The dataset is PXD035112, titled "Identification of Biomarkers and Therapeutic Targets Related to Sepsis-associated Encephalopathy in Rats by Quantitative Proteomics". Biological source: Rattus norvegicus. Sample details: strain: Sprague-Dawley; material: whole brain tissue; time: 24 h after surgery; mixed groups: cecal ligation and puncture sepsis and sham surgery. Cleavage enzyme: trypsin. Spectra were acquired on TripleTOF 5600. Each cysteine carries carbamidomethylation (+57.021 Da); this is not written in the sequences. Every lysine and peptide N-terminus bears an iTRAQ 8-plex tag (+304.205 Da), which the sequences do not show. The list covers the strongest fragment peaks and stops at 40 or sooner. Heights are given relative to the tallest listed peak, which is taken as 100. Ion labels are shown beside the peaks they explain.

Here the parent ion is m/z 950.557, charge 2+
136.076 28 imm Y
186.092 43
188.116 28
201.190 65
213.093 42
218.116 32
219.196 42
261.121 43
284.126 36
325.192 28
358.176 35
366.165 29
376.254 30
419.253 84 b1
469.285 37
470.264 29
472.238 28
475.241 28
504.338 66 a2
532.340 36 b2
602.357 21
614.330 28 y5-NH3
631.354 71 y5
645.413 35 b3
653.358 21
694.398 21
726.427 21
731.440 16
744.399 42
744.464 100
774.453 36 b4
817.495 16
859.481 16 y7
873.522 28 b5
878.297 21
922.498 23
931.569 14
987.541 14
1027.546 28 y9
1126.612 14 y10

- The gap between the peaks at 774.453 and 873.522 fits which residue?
  Gap 99.069: valine (V), residue mass 99.068.

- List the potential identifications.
  NLLEVPADLPPYVR
How sure: very strong
Alternative assignments: nothing close

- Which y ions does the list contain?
  y5, y7, y9 and y10.

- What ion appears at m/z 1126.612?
  The peak at m/z 1126.612 is y10: the last 10 residues (VPADLPPYVR), charge 1+.

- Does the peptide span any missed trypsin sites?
  It has none.